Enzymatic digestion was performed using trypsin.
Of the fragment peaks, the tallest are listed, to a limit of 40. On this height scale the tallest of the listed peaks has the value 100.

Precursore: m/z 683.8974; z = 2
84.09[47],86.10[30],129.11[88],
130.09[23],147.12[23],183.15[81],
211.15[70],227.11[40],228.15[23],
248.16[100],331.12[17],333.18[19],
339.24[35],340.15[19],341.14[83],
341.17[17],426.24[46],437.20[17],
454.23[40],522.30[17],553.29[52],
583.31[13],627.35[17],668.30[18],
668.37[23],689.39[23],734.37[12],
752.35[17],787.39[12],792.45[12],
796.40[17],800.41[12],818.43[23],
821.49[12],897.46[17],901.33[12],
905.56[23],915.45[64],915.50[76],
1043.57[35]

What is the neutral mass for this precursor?
M = (m/z − 1.00728) × 2 = 1365.780 Da.

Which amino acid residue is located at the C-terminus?
The residue is lysine (K).

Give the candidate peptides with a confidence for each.
LPLKPENIVDTK, near certain

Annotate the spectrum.
248.16 → y(2)
689.39 → y(6)
818.43 → y(7)
1043.57 → y(9)
522.30 → y(9)(2+)
627.35 → y(11)(2+)
792.45 → b(7)
905.56 → b(8)
800.41 → y(7)-H2O
897.46 → y(8)-H2O
183.15 → a(2)
339.24 → PLK internal
341.14 → PEN internal
454.23 → PENI internal

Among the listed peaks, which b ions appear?
b7 and b8.

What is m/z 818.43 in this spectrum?
Peak m/z 818.43 -> y(7): the last 7 residues (ENIVDTK), charge 1+.

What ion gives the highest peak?
m/z 248.16 is identified as y(2), representing the last 2 residues (TK), charge 1+.